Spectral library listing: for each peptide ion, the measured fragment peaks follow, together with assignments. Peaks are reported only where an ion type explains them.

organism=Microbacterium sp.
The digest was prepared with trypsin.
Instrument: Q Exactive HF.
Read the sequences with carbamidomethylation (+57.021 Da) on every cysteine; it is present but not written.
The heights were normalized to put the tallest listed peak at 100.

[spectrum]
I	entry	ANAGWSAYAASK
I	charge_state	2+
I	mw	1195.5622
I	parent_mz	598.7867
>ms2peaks
- 84.082 (8) = K-NH3 immonium
- 129.102 (10) = y(1)-H2O
- 136.076 (27) = Y immonium
- 147.114 (16) = y(1)
- 158.093 (11) = a(2)
- 159.092 (44) = W immonium
- 169.061 (15) = b(2)-NH3
- 186.087 (100) = b(2)
- 234.145 (14) = y(2)
- 305.180 (14) = y(3)
- 376.218 (12) = y(4)
- 539.283 (9) = y(5)
- 697.349 (50) = y(7)
- 883.437 (12) = y(8)
- 940.451 (27) = y(9)
- 1011.489 (13) = y(10)
Probability: 99%

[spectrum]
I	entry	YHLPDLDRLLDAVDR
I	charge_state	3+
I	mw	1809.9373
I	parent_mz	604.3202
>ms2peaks
- 136.076 (9) = Y immonium
- 158.092 (2) = y(1)-NH3
- 175.119 (35) = y(1)
- 213.086 (2) = PD internal
- 223.156 (14) = HL-CO internal
- 251.150 (17) = HL internal
- 273.137 (14) = a(2)
- 290.147 (1) = y(2)
- 301.130 (100) = b(2)
- 396.202 (2) = b(3)-H2O
- 414.214 (34) = b(3)
- 460.250 (24) = y(4)
- 575.273 (2) = y(5)
- 593.333 (2) = y(10)²⁺
- 688.366 (2) = y(6)
- 699.373 (11) = y(12)²⁺
- 755.916 (6) = y(13)²⁺
Probability: 99%

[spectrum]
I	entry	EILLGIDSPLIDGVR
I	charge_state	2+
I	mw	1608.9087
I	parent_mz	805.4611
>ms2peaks
- 143.118 (7) = LG-CO internal
- 158.093 (1) = y(1)-NH3
- 171.113 (4) = LG internal
- 175.119 (12) = y(1)
- 199.180 (18) = IL-CO internal
- 211.143 (1) = PL internal
- 215.139 (50) = a(2)
- 225.123 (8) = b(2)-H2O
- 227.176 (13) = IL internal
- 243.134 (81) = b(2)
- 284.196 (10) = LLG internal
- 331.208 (44) = y(3)
- 338.207 (19) = b(3)-H2O
- 356.217 (36) = b(3)
- 373.171 (1) = GIDS internal
- 397.278 (1) = ILLG internal
- 399.225 (4) = LGID internal
- 439.254 (1) = PLID internal
- 446.236 (6) = y(4)
- 451.292 (4) = b(4)-H2O
- 469.303 (1) = b(4)
- 498.330 (4) = a(5)
- 508.309 (6) = b(5)-H2O
- 526.327 (8) = b(5)
- 559.318 (3) = y(5)
- 672.405 (3) = y(6)
- 769.459 (20) = y(7)
- 856.489 (44) = y(8)
- 953.505 (2) = y(9)-H2O
- 971.514 (60) = y(9)
- 1084.601 (19) = y(10)
- 1123.612 (4) = y(11)-H2O
- 1141.620 (100) = y(11)
- 1254.704 (33) = y(12)
- 1367.789 (9) = y(13)
Probability: 99%

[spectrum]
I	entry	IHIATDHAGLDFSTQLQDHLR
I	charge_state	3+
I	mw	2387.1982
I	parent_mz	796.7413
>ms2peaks
- 175.119 (15) = y(1)
- 209.103 (1) = HA internal
- 223.155 (21) = a(2)
- 251.150 (100) = b(2)
- 253.094 (2) = DH internal
- 288.204 (5) = y(2)
- 322.188 (1) = HIA internal
- 364.234 (25) = b(3)
- 425.262 (21) = y(3)
- 430.227 (1) = b(8)²⁺
- 435.274 (2) = b(4)
- 494.236 (2) = LQDH internal
- 540.288 (9) = y(4)
- 651.344 (4) = b(6)
- 668.350 (16) = y(5)
- 781.443 (13) = y(6)
- 788.412 (1) = b(7)
- 892.464 (4) = y(7)-NH3
- 909.485 (7) = y(7)
- 916.449 (2) = b(9)
- 1010.530 (10) = y(8)
- 1097.577 (11) = y(9)
- 1144.569 (2) = b(11)
- 1244.638 (9) = y(10)
- 1359.661 (10) = y(11)
- 1472.744 (2) = y(12)
- 1529.762 (9) = y(13)
- 1600.799 (5) = y(14)
- 1601.804 (6) = y(14) isotope
Probability: 99%

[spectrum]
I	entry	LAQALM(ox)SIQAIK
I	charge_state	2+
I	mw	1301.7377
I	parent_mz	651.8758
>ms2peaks
- 101.071 (100) = Q immonium
- 129.103 (28) = y(1)-H2O
- 130.086 (27) = y(1)-NH3
- 147.113 (59) = y(1)
- 157.134 (57) = a(2)
- 172.108 (8) = AQ-CO internal
- 185.129 (59) = b(2)
- 200.103 (52) = AQ internal
- 201.123 (14) = SI internal
- 260.197 (17) = y(2)
- 271.140 (19) = AQA internal
- 296.159 (6) = b(3)-NH3
- 313.188 (48) = b(3)
- 331.235 (24) = y(3)
- 384.223 (22) = b(4)
- 400.221 (7) = SIQA internal
- 459.292 (15) = y(4)
- 476.216 (4) = M(ox)SIQ internal
- 659.411 (33) = y(6)
- 731.384 (6) = b(7)
- 742.442 (24) = y(7)-CH4SO
- 806.449 (33) = y(7)
- 855.530 (20) = y(8)-CH4SO
- 919.529 (36) = y(8)
- 990.563 (49) = y(9)
- 1118.614 (5) = y(10)
Probability: 99%